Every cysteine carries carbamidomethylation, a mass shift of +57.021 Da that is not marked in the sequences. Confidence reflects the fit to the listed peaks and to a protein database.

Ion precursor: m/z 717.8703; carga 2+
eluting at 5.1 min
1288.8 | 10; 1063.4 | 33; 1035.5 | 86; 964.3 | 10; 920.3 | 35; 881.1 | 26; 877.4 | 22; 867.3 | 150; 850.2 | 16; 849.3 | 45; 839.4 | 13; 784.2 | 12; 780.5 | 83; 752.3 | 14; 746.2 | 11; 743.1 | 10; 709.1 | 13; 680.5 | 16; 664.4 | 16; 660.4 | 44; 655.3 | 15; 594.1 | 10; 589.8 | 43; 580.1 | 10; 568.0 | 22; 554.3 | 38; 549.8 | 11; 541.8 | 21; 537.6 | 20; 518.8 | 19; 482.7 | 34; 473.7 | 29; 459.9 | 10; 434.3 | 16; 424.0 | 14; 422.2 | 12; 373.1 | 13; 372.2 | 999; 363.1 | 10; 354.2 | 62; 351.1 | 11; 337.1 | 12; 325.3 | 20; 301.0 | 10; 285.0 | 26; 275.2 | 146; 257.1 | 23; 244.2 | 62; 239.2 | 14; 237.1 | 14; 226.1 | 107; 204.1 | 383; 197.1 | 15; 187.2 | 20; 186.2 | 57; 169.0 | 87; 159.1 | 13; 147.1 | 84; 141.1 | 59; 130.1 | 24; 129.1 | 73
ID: DAGGPRPESPVPAGK
Probability: 99%
Modified residues: none; Molecular formula: C61H99N19O21; Error: -0.2 ppm; Intensity explained: 79%; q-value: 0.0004; Order not shown by the fragments: A2-G3, P5-R6, P7-E8
Explained peaks: 129.1 (y1-H2O); 147.1 (y1); 169.0 (b2-H2O); 186.2 (y2-H2O); 204.1 (y2); 226.1 (b3-H2O); 244.2 (b3); 257.1 (y3-H2O); 275.2 (y3); 354.2 (y4-H2O); 372.2 (y4); 373.1 (y4 isotope); 482.7 (b10^2); 554.3 (b6); 568.0 (y11^2); 660.4 (y14^2); 780.5 (b8); 849.3 (b9-H2O); 850.2 (b9-H2O isotope); 867.3 (b9); 1035.5 (a11); 1063.4 (b11)

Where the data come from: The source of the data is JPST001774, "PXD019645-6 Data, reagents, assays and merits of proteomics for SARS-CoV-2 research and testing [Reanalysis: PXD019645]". The digest was prepared with trypsin. Data were collected on Orbitrap Fusion Lumos. Fragments were measured at unit resolution, so match them within 0.5 m/z.